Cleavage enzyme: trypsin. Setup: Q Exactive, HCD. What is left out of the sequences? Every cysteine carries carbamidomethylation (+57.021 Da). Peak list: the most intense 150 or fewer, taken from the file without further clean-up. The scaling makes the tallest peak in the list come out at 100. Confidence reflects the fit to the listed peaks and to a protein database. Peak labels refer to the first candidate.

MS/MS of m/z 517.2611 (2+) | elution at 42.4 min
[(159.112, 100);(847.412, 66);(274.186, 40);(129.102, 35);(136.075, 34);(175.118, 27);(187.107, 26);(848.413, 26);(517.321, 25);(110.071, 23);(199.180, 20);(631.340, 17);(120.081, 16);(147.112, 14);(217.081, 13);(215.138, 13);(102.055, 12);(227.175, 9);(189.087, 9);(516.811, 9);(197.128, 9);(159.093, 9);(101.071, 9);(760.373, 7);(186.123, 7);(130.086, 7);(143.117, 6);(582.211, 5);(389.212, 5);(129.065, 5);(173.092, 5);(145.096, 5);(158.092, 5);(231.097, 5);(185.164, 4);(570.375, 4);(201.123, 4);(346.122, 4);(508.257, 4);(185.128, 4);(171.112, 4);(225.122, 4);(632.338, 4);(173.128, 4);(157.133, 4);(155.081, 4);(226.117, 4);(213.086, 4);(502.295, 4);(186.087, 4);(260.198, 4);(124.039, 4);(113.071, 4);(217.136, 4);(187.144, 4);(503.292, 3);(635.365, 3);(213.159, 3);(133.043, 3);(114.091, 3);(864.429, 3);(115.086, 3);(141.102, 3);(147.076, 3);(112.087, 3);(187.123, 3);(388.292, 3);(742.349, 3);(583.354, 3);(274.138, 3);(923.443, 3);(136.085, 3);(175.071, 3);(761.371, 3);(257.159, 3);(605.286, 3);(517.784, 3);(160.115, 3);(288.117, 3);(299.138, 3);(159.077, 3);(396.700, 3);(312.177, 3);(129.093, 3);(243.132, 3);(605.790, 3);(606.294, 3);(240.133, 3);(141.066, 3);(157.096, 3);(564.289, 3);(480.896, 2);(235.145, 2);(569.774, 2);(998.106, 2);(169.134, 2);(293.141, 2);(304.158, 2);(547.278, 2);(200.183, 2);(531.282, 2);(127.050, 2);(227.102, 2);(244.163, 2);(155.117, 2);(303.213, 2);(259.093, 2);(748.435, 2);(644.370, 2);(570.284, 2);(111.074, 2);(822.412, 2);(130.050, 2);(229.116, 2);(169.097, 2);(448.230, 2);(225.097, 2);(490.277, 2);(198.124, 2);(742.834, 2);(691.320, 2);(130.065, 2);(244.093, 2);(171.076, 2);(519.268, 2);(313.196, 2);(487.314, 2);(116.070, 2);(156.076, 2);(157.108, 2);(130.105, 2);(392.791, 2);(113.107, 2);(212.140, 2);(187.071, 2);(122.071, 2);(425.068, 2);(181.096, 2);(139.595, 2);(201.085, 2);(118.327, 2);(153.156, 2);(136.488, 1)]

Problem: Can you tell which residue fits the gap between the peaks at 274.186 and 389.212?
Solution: Taking the difference yields 115.026, in agreement with aspartate (D), residue mass 115.027.

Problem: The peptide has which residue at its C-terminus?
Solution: Arginine, symbol R.

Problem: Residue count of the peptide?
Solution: 9 residues.

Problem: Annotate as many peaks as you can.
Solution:
| m/z | ion |
|---|---|
| 175.118 | y1 +R |
| 274.186 | y2 +V |
| 389.212 | y3 +D |
| 502.295 | y4 +L |
| 631.340 | y5 +E |
| 760.373 | y6 +E |
| 847.412 | y7 +S |
| 187.107 | b2 +SV |
| 274.138 | b3 +S |
| 157.108 | y1-H2O |
| 158.092 | y1-NH3 |
| 257.159 | y2-NH3 |
| 169.097 | b2-H2O |
| 159.112 | a2 |
| 508.257 | precursor-H2O 2+ |
| 346.122 | int SEE |
| 102.055 | imm. E |
| 112.087 | imm. R-NH3 |
| 160.115 | a2 isotope |
| 632.338 | y5 isotope |
| 761.371 | y6 isotope |
| 848.413 | y7 isotope |

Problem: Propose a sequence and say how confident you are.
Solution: SVSEELDVR, secure

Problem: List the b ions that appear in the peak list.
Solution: b2 and b3.

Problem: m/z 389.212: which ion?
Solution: The ion at m/z 389.212 is y3, corresponding to the last 3 residues (DVR), charge 1+.

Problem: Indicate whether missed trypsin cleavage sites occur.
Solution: No missed cleavages.